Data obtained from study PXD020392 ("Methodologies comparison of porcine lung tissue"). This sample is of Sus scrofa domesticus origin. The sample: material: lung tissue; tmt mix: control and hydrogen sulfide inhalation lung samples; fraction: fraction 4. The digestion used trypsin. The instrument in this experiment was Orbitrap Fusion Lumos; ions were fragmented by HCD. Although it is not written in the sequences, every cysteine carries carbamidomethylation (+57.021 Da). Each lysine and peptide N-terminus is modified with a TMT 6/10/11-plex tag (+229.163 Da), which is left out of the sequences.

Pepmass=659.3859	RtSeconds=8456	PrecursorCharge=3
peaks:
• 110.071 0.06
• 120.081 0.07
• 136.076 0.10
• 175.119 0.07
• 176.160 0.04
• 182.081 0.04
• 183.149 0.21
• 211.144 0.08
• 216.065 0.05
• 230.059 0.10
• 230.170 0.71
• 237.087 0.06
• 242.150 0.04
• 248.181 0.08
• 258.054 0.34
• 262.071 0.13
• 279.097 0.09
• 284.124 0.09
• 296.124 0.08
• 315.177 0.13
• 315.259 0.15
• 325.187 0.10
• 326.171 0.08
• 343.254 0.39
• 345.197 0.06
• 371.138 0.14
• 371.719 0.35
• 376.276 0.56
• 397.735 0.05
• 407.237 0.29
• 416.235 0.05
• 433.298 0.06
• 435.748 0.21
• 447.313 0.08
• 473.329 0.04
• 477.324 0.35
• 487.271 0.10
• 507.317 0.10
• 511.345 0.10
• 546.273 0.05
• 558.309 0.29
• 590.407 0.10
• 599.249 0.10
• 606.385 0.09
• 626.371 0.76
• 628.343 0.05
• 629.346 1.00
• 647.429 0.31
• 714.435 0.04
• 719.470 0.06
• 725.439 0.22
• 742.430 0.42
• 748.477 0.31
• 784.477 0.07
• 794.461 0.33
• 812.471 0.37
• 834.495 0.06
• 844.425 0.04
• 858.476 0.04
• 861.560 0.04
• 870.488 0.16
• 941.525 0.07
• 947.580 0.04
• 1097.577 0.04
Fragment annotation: y1 +K (376.28), y2 +T (477.32), y3 +L (590.41), y4 +G (647.43), y5 +T (748.48), y6 +L (861.56), b1 +D (345.20), b2 +A (416.24), b3 +A (487.27), b4 +A (558.31), b5 +A (629.35), b6 +L (742.43), b8 +AG (870.49), b9 +A (941.53), b11-H2O (1097.58), a6 (714.44), int. LAG (242.15), tag ion (230.17)
Top candidate: DAAAALAGASSLTGLTK (confidence 0.99)
Modifications: only the fixed ones
Formula: C80[13C]8H152N20[15N]2O28
Precursor mass error: +0.2 ppm
Cleavages seen: 14 of 16
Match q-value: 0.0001
Precursor neutral mass: 1975.136 Da
Residues whose order the peaks leave open: A7-G8